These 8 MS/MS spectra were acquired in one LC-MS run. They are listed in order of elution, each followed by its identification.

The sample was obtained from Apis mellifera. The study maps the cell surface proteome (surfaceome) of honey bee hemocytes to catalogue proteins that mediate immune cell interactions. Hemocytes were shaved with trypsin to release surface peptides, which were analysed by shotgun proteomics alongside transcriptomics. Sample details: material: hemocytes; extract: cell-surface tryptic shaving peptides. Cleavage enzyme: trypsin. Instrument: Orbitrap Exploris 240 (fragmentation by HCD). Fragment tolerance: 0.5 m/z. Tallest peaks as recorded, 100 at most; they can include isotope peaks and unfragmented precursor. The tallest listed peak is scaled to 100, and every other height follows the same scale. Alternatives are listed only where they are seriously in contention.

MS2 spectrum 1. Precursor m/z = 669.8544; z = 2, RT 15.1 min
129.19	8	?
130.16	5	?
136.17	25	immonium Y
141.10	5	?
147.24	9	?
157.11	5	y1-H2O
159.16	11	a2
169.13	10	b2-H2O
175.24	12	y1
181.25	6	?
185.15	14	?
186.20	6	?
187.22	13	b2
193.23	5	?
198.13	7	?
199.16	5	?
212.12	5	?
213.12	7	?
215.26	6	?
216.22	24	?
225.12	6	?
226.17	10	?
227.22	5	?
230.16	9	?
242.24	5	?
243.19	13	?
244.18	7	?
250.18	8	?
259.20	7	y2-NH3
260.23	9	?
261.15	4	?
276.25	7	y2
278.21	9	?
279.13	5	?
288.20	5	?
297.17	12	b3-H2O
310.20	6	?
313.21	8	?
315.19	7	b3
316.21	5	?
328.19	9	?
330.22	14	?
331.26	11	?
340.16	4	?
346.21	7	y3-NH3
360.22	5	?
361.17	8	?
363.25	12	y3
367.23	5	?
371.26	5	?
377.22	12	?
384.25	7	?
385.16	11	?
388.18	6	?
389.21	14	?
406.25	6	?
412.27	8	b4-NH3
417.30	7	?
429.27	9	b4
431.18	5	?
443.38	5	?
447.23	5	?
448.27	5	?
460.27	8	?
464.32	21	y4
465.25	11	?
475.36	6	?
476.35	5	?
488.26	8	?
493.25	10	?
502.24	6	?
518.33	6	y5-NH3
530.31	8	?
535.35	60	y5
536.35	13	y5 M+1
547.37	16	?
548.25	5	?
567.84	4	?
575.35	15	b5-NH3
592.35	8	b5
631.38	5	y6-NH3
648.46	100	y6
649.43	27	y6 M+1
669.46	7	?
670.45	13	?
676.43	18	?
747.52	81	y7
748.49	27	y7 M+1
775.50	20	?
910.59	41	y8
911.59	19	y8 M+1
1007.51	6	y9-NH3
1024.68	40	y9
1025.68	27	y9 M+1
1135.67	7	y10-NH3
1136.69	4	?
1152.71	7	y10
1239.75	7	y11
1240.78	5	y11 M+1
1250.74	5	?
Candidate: VSQNYVIATSTR (near certain)
Precursor mass error: +0.2 ppm | Intensity explained: 56% | Bond coverage: 11 of 11 | Species: Apis mellifera

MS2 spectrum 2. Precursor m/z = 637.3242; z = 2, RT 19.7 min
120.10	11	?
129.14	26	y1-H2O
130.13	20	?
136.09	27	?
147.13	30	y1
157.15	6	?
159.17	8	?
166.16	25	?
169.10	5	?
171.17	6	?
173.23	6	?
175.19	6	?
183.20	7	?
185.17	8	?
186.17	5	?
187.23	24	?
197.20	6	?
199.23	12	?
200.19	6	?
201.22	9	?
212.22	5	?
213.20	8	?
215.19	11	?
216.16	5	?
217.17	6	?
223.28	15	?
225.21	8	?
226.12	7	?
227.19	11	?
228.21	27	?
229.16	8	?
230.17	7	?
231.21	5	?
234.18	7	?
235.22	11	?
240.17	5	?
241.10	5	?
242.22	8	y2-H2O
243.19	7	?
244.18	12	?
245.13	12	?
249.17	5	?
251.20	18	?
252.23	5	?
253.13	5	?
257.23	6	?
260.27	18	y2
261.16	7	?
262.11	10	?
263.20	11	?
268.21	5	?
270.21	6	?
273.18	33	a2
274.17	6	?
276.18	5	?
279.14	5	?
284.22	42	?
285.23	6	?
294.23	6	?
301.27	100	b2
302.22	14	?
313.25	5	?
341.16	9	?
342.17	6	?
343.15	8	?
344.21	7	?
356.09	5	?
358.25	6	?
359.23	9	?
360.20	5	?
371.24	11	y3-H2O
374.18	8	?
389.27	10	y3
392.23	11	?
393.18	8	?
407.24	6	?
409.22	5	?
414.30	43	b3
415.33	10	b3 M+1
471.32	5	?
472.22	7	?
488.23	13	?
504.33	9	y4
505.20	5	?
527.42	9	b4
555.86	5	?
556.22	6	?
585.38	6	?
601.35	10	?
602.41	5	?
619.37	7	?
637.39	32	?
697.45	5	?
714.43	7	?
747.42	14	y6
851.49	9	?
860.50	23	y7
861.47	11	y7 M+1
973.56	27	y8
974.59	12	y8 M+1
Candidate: YHLINEDEIK (near certain)
Precursor mass error: -0.9 ppm | Intensity explained: 34% | Bond coverage: 7 of 9 | Species: Apis mellifera

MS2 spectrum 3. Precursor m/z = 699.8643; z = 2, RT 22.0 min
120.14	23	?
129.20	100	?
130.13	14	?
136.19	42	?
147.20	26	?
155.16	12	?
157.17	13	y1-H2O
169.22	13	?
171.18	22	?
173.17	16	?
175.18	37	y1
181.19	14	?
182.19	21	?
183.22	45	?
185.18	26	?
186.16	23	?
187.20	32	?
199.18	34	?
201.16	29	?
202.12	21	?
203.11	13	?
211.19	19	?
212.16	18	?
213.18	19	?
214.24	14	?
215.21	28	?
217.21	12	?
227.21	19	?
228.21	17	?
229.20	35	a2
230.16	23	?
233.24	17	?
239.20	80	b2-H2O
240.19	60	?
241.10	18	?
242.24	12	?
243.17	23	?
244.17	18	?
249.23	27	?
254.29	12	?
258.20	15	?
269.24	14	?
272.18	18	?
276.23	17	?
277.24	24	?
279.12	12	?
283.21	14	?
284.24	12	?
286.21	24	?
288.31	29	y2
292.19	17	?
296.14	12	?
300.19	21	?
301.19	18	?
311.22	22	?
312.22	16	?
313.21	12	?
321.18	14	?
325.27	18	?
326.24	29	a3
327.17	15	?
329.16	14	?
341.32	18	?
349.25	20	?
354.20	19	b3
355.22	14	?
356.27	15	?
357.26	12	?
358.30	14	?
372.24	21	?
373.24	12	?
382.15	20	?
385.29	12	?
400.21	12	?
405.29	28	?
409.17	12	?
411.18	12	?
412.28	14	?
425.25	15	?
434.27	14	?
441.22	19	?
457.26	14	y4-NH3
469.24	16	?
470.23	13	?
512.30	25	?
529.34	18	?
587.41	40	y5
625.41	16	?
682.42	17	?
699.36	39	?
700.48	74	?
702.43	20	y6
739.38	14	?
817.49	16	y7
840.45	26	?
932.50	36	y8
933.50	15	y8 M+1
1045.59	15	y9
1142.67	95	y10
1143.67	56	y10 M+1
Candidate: QKPLDDDLGELR (near certain)
Precursor mass error: -0.7 ppm | Intensity explained: 24% | Bond coverage: 8 of 11 | Species: Apis mellifera

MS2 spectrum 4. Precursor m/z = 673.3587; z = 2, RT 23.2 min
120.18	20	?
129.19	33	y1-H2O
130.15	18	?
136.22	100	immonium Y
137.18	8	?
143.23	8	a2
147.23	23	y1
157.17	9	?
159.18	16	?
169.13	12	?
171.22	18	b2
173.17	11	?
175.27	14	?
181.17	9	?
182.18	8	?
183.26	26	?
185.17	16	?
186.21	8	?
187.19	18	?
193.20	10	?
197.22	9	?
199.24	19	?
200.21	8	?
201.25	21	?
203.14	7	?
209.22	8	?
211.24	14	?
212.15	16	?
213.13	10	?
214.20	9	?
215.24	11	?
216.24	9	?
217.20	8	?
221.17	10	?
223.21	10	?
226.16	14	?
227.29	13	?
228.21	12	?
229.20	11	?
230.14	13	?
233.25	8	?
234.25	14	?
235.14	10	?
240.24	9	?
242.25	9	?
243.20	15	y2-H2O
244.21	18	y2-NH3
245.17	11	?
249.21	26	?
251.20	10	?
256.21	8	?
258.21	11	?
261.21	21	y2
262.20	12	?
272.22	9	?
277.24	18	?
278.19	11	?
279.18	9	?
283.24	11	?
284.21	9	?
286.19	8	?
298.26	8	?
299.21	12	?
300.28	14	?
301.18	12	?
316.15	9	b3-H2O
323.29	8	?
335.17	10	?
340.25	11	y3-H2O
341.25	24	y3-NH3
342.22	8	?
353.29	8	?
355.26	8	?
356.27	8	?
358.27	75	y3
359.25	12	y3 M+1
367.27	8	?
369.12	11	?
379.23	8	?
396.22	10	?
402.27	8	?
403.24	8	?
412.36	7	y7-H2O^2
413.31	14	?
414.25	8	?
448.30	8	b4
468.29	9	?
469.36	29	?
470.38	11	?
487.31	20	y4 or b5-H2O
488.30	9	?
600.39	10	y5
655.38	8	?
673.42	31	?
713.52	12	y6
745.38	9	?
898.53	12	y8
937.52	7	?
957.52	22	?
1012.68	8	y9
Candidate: LGYNGQLIEPNK (near certain)
Precursor mass error: -0.7 ppm | Intensity explained: 32% | Bond coverage: 8 of 11 | Species: Apis mellifera

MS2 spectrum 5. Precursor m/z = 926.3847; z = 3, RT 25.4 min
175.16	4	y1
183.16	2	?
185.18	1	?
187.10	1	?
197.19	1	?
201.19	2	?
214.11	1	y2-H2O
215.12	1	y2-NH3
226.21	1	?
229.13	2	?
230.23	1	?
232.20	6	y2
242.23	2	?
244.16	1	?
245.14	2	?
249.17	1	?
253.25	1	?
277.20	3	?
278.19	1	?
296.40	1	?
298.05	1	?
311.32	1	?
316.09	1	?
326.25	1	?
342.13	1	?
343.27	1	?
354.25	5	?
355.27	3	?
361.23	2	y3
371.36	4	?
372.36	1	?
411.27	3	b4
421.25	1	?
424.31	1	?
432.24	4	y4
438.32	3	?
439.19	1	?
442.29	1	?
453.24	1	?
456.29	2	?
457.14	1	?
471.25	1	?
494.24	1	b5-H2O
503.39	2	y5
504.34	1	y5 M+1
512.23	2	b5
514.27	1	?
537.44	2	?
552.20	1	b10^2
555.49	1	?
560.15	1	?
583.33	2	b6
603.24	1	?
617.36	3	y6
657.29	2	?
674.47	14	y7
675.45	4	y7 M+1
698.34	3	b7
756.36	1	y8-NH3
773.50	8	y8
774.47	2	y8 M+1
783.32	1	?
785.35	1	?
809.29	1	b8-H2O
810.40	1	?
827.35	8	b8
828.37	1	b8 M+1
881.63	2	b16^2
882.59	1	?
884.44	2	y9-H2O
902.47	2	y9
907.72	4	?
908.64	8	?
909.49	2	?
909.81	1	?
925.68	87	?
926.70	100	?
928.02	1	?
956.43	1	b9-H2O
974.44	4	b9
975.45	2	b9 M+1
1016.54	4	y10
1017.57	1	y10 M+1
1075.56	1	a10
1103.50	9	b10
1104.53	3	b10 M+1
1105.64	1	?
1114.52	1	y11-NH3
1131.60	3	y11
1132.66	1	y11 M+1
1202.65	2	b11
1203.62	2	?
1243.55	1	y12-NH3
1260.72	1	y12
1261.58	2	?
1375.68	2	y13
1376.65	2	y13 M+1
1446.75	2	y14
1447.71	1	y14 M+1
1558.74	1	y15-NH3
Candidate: SAHDTADEFEVEADEDNEVGNAAEGR (near certain)
Precursor mass error: -0.3 ppm | Intensity explained: 31% | Bond coverage: 22 of 25 | Species: Apis mellifera

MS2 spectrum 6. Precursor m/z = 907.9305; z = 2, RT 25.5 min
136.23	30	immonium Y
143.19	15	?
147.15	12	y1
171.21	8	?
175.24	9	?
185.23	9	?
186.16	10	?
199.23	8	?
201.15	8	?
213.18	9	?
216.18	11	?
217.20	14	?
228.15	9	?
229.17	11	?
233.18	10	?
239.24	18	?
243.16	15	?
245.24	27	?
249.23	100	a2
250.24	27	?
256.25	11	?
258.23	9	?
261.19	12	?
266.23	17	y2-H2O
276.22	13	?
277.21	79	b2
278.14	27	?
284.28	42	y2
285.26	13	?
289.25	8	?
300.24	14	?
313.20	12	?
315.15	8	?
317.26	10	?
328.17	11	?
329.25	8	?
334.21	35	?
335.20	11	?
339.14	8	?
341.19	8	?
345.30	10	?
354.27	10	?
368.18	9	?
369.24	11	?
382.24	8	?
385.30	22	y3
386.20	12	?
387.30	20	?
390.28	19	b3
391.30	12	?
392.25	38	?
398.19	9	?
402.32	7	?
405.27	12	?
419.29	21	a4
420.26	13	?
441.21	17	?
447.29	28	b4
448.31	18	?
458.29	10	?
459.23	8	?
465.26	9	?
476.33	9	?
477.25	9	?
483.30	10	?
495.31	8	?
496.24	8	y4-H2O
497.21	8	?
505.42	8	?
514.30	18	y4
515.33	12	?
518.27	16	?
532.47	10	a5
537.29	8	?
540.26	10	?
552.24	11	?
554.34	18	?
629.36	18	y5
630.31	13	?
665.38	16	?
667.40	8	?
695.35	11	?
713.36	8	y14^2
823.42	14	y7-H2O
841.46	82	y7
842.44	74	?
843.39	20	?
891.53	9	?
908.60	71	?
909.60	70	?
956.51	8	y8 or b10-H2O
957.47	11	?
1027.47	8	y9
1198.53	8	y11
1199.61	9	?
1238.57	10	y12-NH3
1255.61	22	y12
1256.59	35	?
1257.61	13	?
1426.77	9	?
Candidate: IYLGIGGNADPDDETHK (near certain)
Precursor mass error: -1.0 ppm | Intensity explained: 33% | Bond coverage: 12 of 16 | Species: Apis mellifera

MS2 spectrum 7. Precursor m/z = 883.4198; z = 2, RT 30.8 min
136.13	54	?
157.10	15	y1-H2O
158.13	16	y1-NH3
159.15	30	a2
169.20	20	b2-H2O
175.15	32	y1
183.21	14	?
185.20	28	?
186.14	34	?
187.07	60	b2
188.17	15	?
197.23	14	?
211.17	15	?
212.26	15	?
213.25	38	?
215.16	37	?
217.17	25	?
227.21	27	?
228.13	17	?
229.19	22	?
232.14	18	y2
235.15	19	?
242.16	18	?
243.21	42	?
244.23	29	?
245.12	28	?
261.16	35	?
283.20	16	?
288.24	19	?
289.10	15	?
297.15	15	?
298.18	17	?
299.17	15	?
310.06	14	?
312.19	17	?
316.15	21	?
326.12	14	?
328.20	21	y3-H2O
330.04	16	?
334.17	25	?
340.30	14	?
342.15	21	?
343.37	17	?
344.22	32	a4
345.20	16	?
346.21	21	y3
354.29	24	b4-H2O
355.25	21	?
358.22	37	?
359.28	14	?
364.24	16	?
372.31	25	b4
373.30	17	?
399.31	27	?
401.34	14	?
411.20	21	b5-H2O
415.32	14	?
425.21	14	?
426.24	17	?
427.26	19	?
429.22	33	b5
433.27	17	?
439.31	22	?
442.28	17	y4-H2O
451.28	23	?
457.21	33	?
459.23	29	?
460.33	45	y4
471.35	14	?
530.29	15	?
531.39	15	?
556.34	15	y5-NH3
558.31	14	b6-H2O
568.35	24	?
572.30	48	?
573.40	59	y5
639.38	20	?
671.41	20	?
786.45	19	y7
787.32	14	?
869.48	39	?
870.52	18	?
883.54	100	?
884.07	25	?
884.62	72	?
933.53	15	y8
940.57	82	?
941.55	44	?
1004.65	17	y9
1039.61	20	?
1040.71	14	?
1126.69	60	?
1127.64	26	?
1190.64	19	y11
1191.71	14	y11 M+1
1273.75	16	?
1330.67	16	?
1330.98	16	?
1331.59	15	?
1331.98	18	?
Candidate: GEGQGFSVAM(ox)NVLNNGR (near certain)
Precursor mass error: +2.1 ppm | Intensity explained: 24% | Bond coverage: 12 of 16 | Species: Apis mellifera

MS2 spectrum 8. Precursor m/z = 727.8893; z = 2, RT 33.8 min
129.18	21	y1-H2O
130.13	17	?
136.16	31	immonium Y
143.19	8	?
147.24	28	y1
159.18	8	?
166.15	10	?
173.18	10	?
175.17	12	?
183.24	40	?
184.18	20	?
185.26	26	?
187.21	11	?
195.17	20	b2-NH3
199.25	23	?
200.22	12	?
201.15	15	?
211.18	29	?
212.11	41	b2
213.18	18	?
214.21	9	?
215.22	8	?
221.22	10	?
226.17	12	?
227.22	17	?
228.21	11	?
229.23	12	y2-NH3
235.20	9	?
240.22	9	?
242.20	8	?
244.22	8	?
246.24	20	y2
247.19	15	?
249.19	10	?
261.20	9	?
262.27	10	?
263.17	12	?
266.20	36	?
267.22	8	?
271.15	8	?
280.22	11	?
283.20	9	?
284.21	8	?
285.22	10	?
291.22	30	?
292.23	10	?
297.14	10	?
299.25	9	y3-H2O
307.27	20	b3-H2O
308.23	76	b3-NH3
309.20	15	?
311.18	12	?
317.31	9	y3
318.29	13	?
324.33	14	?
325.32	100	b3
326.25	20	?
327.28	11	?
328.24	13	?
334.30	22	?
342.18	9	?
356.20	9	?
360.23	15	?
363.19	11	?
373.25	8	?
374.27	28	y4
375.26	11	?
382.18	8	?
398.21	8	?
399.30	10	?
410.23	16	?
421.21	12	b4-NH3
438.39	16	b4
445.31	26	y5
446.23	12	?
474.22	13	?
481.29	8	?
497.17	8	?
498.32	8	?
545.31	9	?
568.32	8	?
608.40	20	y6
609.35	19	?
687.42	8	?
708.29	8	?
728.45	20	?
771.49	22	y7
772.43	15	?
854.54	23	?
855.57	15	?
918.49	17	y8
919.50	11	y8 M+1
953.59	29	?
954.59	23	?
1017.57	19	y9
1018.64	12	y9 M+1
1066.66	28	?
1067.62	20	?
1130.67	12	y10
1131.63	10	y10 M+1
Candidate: NPIIVM(ox)YYAGAVK (near certain)
Precursor mass error: +0.1 ppm | Intensity explained: 36% | Bond coverage: 11 of 12 | Species: Apis mellifera